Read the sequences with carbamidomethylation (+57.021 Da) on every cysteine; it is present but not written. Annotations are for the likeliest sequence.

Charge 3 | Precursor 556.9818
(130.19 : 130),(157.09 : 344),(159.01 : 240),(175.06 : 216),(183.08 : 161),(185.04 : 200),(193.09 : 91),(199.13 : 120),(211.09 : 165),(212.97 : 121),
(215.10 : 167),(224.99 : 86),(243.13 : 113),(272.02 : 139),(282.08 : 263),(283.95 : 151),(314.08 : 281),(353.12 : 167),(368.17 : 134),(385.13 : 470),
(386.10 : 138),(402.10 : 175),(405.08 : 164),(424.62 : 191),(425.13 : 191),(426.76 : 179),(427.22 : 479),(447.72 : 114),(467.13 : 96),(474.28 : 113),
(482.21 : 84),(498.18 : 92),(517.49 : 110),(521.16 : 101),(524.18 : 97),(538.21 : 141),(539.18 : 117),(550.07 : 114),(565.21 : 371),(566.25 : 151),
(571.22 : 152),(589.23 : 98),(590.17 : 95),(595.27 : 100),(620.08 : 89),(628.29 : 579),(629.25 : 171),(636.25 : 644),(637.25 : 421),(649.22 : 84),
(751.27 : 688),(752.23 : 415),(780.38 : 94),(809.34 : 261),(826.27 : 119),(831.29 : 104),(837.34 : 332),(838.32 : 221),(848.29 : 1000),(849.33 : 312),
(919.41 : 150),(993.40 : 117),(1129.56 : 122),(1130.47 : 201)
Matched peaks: 175.06 y1 +R; 402.10 y3 +LN; 565.21 y4 +Y; 636.25 y5 +A; 751.27 y6 +D; 848.29 y7 +P; 425.13 y7^2; 919.41 y8 +A; 1129.56 y10 +PL; 185.04 b2 +AI; 314.08 b3 +E; 427.22 b4 +I; 517.49 b10^2; 272.02 y2-NH3; 385.13 y3-NH3; 831.29 y7-NH3; 157.09 a2 or y1-H2O; 386.10 y3-NH3 13C; 566.25 y4 13C; 752.23 y6 13C; 849.33 y7 13C
Best match: AIEILPLAPDAYLNR (99%)
Modified residues: none; Bonds covered: 11 of 14; From protein: TPR repeat (Tery_1009, Q117D8); Taxon: Trichodesmium erythraeum; Observed mass: 1667.924 Da; Order not shown by the fragments: A1-I2, P6-L7, L13-N14

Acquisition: The sample comes from Trichodesmium erythraeum IMS101. Experimental condition: strain: IMS101. Protein digestion was performed with trypsin. The instrument in this experiment was Orbitrap Fusion. The fragment scans are low resolution (about ±0.5 m/z).